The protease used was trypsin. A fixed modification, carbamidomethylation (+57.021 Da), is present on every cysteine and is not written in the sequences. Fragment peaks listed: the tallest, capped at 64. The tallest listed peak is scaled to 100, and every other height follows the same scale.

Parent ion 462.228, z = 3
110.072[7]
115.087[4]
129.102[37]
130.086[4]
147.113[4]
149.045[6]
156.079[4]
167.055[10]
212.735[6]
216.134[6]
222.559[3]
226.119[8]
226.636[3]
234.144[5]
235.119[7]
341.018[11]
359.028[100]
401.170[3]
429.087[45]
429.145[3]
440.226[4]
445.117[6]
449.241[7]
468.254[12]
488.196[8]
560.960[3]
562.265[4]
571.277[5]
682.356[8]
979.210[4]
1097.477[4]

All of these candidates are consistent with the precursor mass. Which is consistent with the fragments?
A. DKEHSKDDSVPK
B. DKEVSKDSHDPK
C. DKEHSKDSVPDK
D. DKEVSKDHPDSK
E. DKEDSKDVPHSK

E fits best.

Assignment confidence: 0.99
Annotation:
147.113,y1
234.144,y2
468.254,y4
682.356,y6
449.241,y8²⁺
571.277,y10²⁺
488.196,b4
129.102,y1-H2O
130.086,y1-NH3
562.265,y10-H2O²⁺
226.119,b2-H2O
216.134,a2
110.072,Imm-H